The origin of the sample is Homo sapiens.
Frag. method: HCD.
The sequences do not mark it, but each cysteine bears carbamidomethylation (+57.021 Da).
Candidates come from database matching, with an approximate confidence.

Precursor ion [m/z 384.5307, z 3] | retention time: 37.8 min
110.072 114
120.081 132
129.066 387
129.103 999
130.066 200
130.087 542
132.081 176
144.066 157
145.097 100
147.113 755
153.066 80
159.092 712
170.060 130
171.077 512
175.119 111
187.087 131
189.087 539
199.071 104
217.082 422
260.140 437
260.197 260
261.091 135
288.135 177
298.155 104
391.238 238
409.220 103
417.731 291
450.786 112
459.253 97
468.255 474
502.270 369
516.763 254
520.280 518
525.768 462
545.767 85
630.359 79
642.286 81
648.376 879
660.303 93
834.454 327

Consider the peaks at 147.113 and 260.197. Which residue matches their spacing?
The spacing of 113.084 matches leucine or isoleucine (L/I), whose residue mass is 113.084.

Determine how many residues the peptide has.
9 residues.

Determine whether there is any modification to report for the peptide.
No, none to report.

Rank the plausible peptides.
TDTWKEMLK
Certainty: 0.99

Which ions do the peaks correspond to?
y1-18: 129.10
y5: 648.38
y1: 147.11
immonium W: 159.09
y1-17: 130.09
a2: 189.09
y4: 520.28
y7^2: 468.26
y8^2: 525.77
int. TW-28: 260.14
b2: 217.08
y4-18: 502.27
y6: 834.45
y6^2: 417.73
y2: 260.20
y8-18^2: 516.76
y3: 391.24
int. TW: 288.14
int. EM: 261.09
b2-18: 199.07
y6-17^2: 409.22
y7-18^2: 459.25
y5-18: 630.36

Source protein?
2-hydroxyacyl-CoA lyase 1 (HACL1, Q9UJ83), residues 491 to 499.

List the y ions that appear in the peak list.
y1, y2, y3, y4, y5, y6, y7 and y8.